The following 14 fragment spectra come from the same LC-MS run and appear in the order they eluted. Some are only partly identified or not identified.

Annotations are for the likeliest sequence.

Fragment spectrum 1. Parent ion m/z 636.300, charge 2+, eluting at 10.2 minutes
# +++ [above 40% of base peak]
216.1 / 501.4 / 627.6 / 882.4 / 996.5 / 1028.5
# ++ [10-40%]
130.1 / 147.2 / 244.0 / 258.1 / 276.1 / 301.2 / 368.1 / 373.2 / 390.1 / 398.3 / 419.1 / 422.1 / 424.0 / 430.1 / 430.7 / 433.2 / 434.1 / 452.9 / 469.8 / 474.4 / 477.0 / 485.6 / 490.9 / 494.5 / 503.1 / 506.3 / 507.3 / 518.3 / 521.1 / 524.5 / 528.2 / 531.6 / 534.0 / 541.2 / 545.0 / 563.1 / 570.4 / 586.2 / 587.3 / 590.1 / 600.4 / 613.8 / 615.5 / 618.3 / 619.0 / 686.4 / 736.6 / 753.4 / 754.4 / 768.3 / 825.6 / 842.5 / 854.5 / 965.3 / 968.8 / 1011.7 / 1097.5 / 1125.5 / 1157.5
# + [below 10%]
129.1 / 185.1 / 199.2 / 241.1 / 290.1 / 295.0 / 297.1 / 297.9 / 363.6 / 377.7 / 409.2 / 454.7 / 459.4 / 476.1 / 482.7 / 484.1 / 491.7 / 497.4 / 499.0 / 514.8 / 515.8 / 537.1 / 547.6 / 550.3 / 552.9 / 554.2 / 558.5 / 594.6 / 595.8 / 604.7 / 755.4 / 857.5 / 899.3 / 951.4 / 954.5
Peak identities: y1 +K 147.2, y2 +E 276.1, y3 +N 390.1, y4 +Q 518.3, y6 +PA 686.4, y7 +R 842.5, y9 +GE 1028.5, y9++ 514.8, y10 +E 1157.5, b2 +(cam)-GE 244.0, b3 +G 301.2, b4 +E 430.1, b5 +R 586.2, b7++ +PA 377.7, b8 +Q 882.4, b9 +N 996.5, b10 +E 1125.5, y1-H2O 129.1, y1-NH3 130.1, y2-H2O 258.1, y3-NH3 373.2, y8-NH3 954.5, a2 216.1, precursor-H2O++ 627.6, b5 M+1 587.3
Putative peptide: (cam)-GEGERPAQNEK
Posterior probability: 0.90
Close rivals: none close
Share of listed intensity explained: 42%
Source protein: Heterogeneous nuclear ribonucleoprotein M (HNRNPM, P52272)
Neutral mass: 1270.585 Da

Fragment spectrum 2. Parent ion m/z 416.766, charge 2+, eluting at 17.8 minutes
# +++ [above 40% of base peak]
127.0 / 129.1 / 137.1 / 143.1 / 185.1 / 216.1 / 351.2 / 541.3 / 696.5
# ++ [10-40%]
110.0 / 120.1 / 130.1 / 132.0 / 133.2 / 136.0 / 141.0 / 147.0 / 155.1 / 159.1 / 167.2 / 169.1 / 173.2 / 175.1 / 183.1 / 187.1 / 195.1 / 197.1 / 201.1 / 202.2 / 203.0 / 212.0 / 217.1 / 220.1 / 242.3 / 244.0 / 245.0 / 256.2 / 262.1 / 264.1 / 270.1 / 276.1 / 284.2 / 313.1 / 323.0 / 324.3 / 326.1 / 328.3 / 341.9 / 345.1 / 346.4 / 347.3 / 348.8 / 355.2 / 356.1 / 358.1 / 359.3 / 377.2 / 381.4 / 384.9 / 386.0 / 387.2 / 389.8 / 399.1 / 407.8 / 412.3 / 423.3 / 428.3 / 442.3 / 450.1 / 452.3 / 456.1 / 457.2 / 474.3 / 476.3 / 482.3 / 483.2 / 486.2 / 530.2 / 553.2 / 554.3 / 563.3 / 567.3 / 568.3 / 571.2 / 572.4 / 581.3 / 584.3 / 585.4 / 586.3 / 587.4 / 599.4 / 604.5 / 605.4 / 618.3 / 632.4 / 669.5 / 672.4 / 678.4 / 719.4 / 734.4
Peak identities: y1 +K(+8) 155.1, y3 +PV 351.2, y4 +T 452.3, y5 +F 599.4, y6 +P 696.5, b4 482.3, b6 +PV 678.4, y1-H2O 137.1, b2-H2O 216.1, precursor-H2O++ 407.8, Imm-F 120.1
Putative peptide: K(+8)PFTPVK(+8)
Posterior probability: 0.60
Close rivals: none close
Neutral mass: 831.517 Da

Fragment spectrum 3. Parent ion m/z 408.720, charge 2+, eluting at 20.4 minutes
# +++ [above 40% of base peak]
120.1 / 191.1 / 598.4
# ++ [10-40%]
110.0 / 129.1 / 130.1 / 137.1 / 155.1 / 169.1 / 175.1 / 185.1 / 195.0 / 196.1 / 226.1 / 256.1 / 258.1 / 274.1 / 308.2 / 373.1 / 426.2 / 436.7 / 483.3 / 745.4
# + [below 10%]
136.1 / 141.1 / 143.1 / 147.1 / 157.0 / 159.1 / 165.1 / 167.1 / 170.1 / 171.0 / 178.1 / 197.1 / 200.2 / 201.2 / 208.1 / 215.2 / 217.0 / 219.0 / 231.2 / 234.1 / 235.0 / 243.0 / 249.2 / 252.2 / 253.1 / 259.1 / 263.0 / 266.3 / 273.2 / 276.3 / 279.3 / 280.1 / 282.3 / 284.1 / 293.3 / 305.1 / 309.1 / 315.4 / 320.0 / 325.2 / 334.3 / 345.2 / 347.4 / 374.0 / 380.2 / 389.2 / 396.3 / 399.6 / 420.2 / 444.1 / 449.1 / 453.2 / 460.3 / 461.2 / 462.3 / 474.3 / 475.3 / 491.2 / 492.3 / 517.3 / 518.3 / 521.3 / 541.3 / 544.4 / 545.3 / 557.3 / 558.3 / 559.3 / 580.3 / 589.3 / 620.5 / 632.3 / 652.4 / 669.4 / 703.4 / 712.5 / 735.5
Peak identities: y1 +K(+8) 155.1, y2 +A 226.1, y3 +V 325.2, y4 +A 396.3, y5 +S 483.3, y6 +D 598.4, y7 +F 745.4, b3 +AFD 334.3, b5 +SA 492.3, y1-H2O 137.1, b2-H2O 201.2, b5-H2O 474.3, a2 191.1, Imm-F 120.1
Putative peptide: AFDSAVAK(+8)
Posterior probability: 0.99
Close rivals: none close
Share of listed intensity explained: 35%
Source protein: MICOS complex subunit MIC60 (IMMT, Q16891)
Neutral mass: 815.425 Da

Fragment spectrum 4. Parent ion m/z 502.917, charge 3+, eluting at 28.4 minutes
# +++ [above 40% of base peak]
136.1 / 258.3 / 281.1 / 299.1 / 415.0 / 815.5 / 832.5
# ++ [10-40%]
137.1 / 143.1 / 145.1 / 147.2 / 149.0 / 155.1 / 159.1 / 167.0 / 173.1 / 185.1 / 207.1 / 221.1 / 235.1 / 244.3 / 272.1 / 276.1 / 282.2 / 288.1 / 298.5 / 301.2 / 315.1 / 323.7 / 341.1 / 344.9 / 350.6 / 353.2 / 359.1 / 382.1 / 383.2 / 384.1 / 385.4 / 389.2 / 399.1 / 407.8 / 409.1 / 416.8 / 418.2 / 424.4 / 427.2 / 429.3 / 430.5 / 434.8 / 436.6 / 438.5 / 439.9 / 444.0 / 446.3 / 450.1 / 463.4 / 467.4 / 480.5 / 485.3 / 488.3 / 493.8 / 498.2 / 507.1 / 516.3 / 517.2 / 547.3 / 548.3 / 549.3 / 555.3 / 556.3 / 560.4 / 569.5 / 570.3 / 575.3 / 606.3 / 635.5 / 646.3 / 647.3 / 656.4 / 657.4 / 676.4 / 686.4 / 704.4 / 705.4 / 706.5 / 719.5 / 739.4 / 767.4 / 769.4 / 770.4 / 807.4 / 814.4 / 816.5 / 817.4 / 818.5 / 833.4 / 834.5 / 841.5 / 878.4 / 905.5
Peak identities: y1 +R(+10) 185.1, y4 +AYE 548.3, y5 +V 647.3, y6 +C(cam) 807.4, y7 +A 878.4, y7++ 439.9, b4 516.3, b8++ 480.5, Imm-Y 136.1
Putative peptide: R(+10)DPHLAC(cam)VAYER(+10)
Posterior probability: 0.98
Close rivals: none close
Share of listed intensity explained: 10%
Neutral mass: 1505.729 Da

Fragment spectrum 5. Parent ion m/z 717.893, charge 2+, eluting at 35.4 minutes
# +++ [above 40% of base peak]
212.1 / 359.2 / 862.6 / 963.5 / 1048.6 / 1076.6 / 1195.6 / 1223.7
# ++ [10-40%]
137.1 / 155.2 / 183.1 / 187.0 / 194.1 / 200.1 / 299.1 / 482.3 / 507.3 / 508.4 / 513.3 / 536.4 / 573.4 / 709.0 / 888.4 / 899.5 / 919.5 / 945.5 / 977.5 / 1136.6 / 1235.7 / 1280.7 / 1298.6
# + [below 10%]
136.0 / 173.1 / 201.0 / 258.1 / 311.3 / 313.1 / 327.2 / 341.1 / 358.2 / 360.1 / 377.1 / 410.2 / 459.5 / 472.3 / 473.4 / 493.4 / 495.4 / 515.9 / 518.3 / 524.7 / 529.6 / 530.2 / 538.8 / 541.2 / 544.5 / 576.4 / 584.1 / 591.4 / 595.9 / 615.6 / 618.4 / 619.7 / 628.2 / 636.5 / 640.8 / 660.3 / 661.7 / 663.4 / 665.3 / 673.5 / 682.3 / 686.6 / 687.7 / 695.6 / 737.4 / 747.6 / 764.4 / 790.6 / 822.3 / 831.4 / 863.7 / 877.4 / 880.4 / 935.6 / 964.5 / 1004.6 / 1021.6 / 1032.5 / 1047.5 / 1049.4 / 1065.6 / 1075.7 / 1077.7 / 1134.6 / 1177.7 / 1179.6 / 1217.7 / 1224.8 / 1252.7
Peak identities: y1 +K(+8) 155.2, y2 +G 212.1, y3 +F 359.2, y4 +I 472.3, y5 +T 573.4, y9 899.5, y10 +R(+10) 1065.6, y11 +A 1136.6, y12 +V 1235.7, y12++ 618.4, y13++ +Q 682.3, b2 +AQ 200.1, b3 +V 299.1, b5 +AR(+10) 536.4, b9 862.6, b10 +T 963.5, b10++ 482.3, b11 +I 1076.6, b12 +F 1223.7, b13 +G 1280.7, y1-H2O 137.1, y2-H2O 194.1, y10-H2O 1047.5, y12-H2O 1217.7, b2-NH3 183.1, b5-H2O 518.3, b10-H2O 945.5, a10 935.6, a13 1252.7, y10-NH3 or a11 1048.6, precursor-H2O++ 709.0, y3 M+1 360.1, b9 M+1 863.7, b10 M+1 964.5, b11 M+1 1077.7, b12 M+1 1224.8
Putative peptide: AQVAR(+10)PGGDTIFGK(+8)
Posterior probability: 0.99
Close rivals: none close
Share of listed intensity explained: 65%
Source protein: Adenosine 5'-monophosphoramidase HINT1 (HINT1, P49773)
Neutral mass: 1433.771 Da

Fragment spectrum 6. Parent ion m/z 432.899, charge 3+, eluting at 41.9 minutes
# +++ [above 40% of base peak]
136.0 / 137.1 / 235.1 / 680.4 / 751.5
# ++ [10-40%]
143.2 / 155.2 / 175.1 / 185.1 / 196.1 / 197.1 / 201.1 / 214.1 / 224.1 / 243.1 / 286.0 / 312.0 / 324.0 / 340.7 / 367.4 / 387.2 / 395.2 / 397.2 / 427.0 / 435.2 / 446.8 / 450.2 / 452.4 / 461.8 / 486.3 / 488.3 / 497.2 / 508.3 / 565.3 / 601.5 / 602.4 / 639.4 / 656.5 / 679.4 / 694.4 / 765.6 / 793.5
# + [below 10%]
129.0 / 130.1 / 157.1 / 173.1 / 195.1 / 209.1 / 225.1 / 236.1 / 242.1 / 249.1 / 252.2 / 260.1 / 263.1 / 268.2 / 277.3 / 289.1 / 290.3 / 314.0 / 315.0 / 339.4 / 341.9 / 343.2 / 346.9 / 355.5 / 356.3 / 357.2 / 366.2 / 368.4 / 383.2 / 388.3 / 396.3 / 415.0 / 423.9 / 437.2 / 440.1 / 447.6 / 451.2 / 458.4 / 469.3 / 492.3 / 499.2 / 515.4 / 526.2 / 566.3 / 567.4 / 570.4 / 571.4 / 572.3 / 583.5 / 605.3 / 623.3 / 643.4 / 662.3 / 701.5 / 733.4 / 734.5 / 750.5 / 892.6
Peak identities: y1 +K(+8) 155.2, y4 +EAM 486.3, y5 +H 623.3, y6 +G 680.4, y6++ 340.7, y7 +L 793.5, y7++ 397.2, y8 +V 892.6, y8++ 446.8, y4-NH3 469.3, b6-H2O 656.5, Imm-Y 136.0
Putative peptide: QLYVLGHEAMK(+8)
Posterior probability: 0.99
Close rivals: none close
Share of listed intensity explained: 27%
Source protein: Ubiquitin-like modifier-activating enzyme 1 (UBA1, P22314)
Neutral mass: 1295.675 Da

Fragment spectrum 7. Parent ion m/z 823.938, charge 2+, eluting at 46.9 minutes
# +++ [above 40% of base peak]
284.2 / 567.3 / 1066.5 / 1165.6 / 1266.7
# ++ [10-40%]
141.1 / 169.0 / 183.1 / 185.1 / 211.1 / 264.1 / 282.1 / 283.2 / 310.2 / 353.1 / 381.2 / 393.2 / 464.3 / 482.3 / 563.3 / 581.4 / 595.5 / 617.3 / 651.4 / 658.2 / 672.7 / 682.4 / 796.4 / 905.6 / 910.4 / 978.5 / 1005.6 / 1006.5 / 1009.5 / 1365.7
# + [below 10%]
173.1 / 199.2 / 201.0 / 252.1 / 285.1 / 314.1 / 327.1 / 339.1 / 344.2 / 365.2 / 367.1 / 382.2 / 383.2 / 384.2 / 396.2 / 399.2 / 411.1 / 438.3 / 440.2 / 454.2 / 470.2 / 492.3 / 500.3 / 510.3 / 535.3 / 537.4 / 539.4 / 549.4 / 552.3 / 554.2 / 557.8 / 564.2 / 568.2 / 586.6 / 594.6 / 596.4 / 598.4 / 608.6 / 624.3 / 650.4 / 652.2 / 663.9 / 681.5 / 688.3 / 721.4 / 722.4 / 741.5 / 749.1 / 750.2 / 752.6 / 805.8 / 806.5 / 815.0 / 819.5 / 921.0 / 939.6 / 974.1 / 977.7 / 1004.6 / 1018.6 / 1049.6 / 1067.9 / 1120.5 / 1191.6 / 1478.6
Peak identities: y1 +R(+10) 185.1, y2 +V 284.2, y3 +D 399.2, y4 +A 470.2, y5 +P 567.3, y6 +D 682.4, y7 +N 796.4, y8 +N 910.4, y9 +V 1009.5, y10 +G 1066.5, y11 +V 1165.6, y12 +T 1266.7, y13 +V 1365.7, b2 +AP 169.0, b3 +I 282.1, b5 +VT 482.3, b6 +V 581.4, y5-H2O 549.4, y10-NH3 1049.6, b3-H2O 264.1, b5-H2O 464.3, b6-H2O 563.3, a2 141.1, a5 454.2, b4 or y3-H2O 381.2, precursor-H2O++ 815.0, b6-H2O M+1 564.2, y5 M+1 568.2
Putative peptide: APIVTVGVNNDPADVR(+10)
Posterior probability: 0.99
Close rivals: none close
Share of listed intensity explained: 54%
Source protein: Condensin complex subunit 3 (NCAPG, Q9BPX3)
Neutral mass: 1645.861 Da

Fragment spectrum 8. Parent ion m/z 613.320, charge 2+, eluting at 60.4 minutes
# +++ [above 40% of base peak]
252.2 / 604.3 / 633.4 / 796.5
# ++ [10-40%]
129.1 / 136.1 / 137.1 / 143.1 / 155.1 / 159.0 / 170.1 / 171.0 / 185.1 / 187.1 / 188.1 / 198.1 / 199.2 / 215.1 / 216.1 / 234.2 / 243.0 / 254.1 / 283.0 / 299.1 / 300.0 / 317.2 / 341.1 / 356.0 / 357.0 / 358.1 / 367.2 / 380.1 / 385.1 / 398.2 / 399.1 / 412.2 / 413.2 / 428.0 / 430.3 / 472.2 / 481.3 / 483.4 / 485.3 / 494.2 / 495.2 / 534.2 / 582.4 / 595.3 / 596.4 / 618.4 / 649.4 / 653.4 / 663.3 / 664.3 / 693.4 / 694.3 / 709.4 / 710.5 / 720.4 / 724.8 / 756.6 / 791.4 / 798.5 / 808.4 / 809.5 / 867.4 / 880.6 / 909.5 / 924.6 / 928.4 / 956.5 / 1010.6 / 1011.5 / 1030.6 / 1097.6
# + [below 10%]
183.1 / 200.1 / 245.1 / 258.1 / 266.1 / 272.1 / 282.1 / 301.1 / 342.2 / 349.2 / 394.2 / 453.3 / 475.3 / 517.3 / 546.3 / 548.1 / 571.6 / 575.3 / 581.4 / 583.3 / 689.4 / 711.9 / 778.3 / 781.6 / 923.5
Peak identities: y1 +K(+8) 155.1, y2 +P 252.2, y4 +FF 546.3, y5 +S 633.4, y6 +Y 796.5, y7 +L 909.5, y8 +T 1010.6, y9 +S 1097.6, b2 +QS 216.1, b3 +T 317.2, b4 +L 430.3, y2-H2O 234.2, b2-H2O 198.1, b2-NH3 199.2, b3-H2O 299.1, b4-H2O 412.2, b5-H2O 575.3, b6-NH3 663.3, precursor-H2O++ 604.3, Imm-Y 136.1, y8 M+1 1011.5
Putative peptide: QSTLYSFFPK(+8)
Posterior probability: 0.99
Close rivals: none close
Share of listed intensity explained: 36%
Source protein: DNA mismatch repair protein Msh6 (MSH6, P52701)
Neutral mass: 1224.625 Da

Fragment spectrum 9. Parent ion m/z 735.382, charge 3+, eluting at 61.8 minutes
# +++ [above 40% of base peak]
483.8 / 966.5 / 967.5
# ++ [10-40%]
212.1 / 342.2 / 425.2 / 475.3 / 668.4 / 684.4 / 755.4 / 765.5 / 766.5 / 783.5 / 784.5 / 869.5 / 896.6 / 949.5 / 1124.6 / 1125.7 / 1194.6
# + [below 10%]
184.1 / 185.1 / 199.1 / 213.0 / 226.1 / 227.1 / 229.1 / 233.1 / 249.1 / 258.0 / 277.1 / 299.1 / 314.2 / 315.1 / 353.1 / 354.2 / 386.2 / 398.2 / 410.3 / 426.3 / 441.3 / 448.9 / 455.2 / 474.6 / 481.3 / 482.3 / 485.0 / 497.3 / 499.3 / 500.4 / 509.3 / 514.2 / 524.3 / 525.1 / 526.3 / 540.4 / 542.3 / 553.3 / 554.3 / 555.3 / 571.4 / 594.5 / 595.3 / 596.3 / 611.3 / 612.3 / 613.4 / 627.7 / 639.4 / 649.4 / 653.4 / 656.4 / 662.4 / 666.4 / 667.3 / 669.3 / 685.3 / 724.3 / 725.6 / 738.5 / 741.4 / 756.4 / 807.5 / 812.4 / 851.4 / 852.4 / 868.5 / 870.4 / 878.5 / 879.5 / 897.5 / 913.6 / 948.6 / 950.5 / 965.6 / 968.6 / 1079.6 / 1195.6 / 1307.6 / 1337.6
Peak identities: y1 +R(+10) 185.1, y5 653.4, y7 +LI 879.5, y12 1337.6, y14++ +YI 807.5, b2 +IY 277.1, a2 249.1, a8 896.6
Putative peptide: IYNSIYIGSQDALIAHYPR(+10)
Posterior probability: 0.50
Close rivals: none close
Neutral mass: 2203.124 Da

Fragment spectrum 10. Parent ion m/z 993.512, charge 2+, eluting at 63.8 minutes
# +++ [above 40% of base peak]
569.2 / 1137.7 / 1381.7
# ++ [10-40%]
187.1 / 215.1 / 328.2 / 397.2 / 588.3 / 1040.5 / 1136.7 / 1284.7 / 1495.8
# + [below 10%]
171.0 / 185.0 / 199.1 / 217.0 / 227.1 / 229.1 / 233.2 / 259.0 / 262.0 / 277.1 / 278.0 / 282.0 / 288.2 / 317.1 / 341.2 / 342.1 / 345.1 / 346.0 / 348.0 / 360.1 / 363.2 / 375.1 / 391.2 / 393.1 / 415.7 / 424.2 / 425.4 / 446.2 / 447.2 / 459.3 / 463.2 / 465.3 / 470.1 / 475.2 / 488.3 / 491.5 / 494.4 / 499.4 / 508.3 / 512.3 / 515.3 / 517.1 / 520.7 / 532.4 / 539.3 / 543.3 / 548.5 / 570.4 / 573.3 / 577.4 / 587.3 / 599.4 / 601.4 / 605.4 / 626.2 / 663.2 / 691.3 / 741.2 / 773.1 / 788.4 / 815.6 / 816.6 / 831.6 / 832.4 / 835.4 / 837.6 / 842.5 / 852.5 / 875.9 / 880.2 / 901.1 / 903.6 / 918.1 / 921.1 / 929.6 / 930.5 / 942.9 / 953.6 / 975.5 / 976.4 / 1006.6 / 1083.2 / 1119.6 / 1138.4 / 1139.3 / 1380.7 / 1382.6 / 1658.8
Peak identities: y1 +R(+10) 185.0, y3 +VI 397.2, y4 +D 512.3, y5 +S 599.4, y7 +NE 842.5, y9 +PT 1040.5, y10 +P 1137.7, y10++ 569.2, y11 +F 1284.7, y12 +P 1381.7, y13 +N 1495.8, y14 +Y 1658.8, b2 +TL 215.1, b3 +L 328.2, b4 +Y 491.5, b5 +N 605.4, y4-H2O 494.4, y10-H2O 1119.6, b5-H2O 587.3, b5-NH3 588.3, b7-H2O 831.6, b7-NH3 832.4, b8-NH3 929.6, a2 187.1, a5 577.4, b8-NH3 M+1 930.5, y12 M+1 1382.6
Putative peptide: TLLYNPFPPTNESDVIR(+10)
Posterior probability: 0.99
Close rivals: none close
Share of listed intensity explained: 57%
Source protein: U3 small nucleolar RNA-associated protein 4 homolog (UTP4, Q969X6)
Neutral mass: 1985.009 Da

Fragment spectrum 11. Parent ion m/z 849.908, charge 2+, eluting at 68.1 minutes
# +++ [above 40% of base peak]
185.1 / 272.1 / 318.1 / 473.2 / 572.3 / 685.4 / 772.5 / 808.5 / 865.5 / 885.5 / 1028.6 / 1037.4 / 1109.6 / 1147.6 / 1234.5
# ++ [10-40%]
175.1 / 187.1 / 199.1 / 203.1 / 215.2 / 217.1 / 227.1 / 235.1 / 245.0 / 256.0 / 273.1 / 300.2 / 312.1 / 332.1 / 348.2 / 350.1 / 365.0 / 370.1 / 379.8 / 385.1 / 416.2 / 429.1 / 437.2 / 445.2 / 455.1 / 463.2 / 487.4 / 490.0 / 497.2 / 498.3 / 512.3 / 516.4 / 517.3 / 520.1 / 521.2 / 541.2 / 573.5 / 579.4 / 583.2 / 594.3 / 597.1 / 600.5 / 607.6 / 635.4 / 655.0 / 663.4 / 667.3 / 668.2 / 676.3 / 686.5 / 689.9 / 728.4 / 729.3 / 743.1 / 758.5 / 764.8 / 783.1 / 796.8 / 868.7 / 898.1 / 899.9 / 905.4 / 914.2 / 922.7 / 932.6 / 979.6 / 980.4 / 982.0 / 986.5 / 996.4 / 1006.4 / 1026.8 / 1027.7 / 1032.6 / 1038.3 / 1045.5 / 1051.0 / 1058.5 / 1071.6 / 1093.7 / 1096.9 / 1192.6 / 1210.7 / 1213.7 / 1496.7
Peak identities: y2 +TK(+8) 256.0, y3 +C(cam) 416.2, y4 +G 473.2, y5 +V 572.3, y6 +I 685.4, y7 +S 772.5, y8 +L 885.5, y9 +F 1032.6, y10 +D 1147.6, y11 +S 1234.5, y13 +DF 1496.7, b2 +TT 203.1, b3 +D 318.1, b6 +FSD 667.3, b2-H2O 185.1, b3-H2O 300.2, b9-H2O 996.4, b10-H2O 1109.6, a2 175.1, a4 437.2, a9 986.5, y5 M+1 573.5, y6 M+1 686.5
Putative peptide: TTDFSDFLSIVGC(cam)TK(+8)
Posterior probability: 0.99
Close rivals: none close
Share of listed intensity explained: 32%
Source protein: Cysteine and histidine-rich domain-containing protein 1 (CHORDC1, Q9UHD1)
Neutral mass: 1697.801 Da

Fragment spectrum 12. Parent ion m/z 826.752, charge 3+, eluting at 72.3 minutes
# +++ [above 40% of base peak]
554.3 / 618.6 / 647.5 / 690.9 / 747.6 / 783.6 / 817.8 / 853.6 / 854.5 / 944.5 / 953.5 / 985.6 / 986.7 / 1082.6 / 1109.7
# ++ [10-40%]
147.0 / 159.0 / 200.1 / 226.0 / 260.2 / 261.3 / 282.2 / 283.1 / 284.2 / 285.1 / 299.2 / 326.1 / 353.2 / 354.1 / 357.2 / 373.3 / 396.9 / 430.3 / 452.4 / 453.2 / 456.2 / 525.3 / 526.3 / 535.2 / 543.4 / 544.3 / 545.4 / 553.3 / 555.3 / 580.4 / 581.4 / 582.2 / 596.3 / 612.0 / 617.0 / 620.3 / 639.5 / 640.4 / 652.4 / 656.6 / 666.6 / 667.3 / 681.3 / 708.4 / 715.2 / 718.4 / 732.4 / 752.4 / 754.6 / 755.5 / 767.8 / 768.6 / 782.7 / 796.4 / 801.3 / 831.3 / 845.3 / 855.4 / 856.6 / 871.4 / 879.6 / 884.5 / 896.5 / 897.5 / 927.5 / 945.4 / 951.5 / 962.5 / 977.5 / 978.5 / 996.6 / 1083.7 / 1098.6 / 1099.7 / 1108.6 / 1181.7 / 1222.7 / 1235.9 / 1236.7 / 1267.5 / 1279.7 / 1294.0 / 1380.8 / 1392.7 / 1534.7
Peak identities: y4 452.4, y5 +E 581.4, y6 +A 652.4, y7 +M 783.6, y9 +VA 953.5, y10 +E 1082.6, y11 +V 1181.7, y14 +AGA 1380.8, y14++ 690.9, y16 +PG 1534.7, y17++ +V 817.8, b3 +NAI 299.2, b8 845.3, b9 +V 944.5, b11 +PG 1098.6, b14-H2O++ 640.4, b16-H2O++ 754.6, b9 M+1 945.4, y10 M+1 1083.7
Putative peptide: NAIDDGC(cam)VVPGAGAVEVAMAEALIK(+8)
Posterior probability: 0.99
Close rivals: none close
Share of listed intensity explained: 25%
Source protein: T-complex protein 1 subunit zeta (CCT6A, P40227)
Neutral mass: 2477.234 Da

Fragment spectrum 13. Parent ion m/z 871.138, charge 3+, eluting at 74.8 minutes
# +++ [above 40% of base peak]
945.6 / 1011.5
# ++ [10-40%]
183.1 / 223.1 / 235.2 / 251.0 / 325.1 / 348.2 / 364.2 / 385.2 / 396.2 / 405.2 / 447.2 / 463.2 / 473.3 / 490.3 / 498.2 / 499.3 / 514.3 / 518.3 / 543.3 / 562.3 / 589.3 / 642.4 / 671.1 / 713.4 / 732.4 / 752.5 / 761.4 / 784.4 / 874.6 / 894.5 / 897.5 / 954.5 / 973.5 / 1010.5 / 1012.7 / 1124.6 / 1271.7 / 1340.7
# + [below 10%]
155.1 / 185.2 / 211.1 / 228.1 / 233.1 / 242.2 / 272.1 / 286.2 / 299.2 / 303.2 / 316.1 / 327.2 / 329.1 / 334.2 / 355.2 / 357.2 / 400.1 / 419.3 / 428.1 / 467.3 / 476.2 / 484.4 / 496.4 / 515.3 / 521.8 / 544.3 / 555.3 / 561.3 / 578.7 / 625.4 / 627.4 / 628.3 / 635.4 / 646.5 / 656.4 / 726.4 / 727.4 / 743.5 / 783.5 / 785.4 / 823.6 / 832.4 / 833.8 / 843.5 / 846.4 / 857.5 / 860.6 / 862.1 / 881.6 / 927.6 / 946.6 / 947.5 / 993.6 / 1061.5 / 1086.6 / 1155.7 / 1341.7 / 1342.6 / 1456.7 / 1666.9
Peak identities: y1 +K(+8) 155.1, y2 +M 286.2, y3 +V 385.2, y4 +E 514.3, y5 +Q 642.4, y6 +A 713.4, y6++ 357.2, y7 +A 784.4, y8 +L 897.5, y9 +G 954.5, y10 +G 1011.5, y11 +I 1124.6, y12 +F 1271.7, y14 +NA 1456.7, y16 +PI 1666.9, y16++ 833.8, b2 +LA 185.2, b3 +Y 348.2, b4 +V 447.2, b5 +A 518.3, b6 +A 589.3, b7 +G 646.5, b8 +D 761.4, b9 +L 874.6, b10 +A 945.6, b10++ 473.3, b12 +PI 1155.7, b13++ +N 635.4, b14 +A 1340.7, b14++ 671.1, y4-H2O 496.4, y5-NH3 625.4, y10-H2O 993.6, y17-H2O++ 860.6, b10-H2O 927.6, a4 419.3, a5 490.3, a9 846.4, y4 M+1 515.3, b10 M+1 946.6, y10 M+1 1012.7, b14 M+1 1341.7
Putative peptide: LAYVAAGDLAPINAFIGGLAAQEVMK(+8)
Posterior probability: 0.99
Close rivals: none close
Share of listed intensity explained: 55%
Source protein: Ubiquitin-like modifier-activating enzyme 1 (UBA1, P22314)
Neutral mass: 2610.392 Da

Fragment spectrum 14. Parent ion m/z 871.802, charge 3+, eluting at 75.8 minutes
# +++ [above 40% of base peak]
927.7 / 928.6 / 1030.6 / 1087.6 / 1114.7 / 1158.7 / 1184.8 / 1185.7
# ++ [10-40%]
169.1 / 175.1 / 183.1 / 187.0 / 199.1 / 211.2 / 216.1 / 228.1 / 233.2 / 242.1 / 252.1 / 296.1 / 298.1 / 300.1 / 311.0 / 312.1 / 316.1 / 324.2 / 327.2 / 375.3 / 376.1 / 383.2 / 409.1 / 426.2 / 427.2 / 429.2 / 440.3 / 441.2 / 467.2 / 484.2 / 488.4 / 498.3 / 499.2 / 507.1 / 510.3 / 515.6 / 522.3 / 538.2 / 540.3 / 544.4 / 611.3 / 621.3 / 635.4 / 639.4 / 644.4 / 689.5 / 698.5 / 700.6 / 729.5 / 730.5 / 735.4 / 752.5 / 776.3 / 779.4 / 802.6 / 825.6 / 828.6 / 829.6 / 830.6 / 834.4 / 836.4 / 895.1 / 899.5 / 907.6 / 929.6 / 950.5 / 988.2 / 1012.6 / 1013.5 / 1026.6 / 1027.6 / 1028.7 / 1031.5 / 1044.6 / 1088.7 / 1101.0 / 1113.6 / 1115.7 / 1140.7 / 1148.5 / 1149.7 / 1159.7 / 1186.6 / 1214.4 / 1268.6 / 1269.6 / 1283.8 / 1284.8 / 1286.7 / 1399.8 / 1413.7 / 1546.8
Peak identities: y2 +PK(+8) 252.1, y3 +M 383.2, y5 +TH 621.3, y6 +N 735.4, y7 +V 834.4, y9 +PV 1030.6, y10 +G 1087.6, y10++ 544.4, y11 +A 1158.7, y12 +Q 1286.7, y13 +L 1399.8, y13++ 700.6, y14 +F 1546.8, y16++ +EL 895.1, y17++ +W 988.2, y18++ +L 1044.6, y20++ +PL 1149.7, y21++ +E 1214.4, b3 +VSE 316.1, b6 +PLL 639.4, b7 +W 825.6, y9-H2O 1012.6, b2-H2O 169.1, a5 498.3, y9-H2O M+1 1013.5, y9 M+1 1031.5, y10 M+1 1088.7, y11 M+1 1159.7
Putative peptide: VSEPLLWELFLQAGPVVNTHMPK(+8)
Posterior probability: 0.99
Close rivals: none close
Share of listed intensity explained: 32%
Source protein: Splicing factor 3B subunit 4 (SF3B4, Q15427)
Neutral mass: 2612.384 Da

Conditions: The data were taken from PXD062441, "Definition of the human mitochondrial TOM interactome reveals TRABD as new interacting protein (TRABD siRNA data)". The sample is from Homo sapiens. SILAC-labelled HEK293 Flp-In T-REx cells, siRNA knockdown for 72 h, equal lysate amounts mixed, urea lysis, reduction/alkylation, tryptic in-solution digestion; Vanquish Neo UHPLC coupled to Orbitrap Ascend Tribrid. Conditions of this sample: strain: HEK293 Flp-In T-REx; material: whole cell lysate; medium: SILAC DMEM high glucose with 10% dialyzed FBS; time: 72 h after siRNA transfection; silac mix: TRABD siRNA versus non-targeting siRNA. Proteins were proteolysed with trypsin. Note that the data were acquired on Orbitrap Ascend with HCD fragmentation. Fragment masses are of low resolution, good to about 0.5 m/z.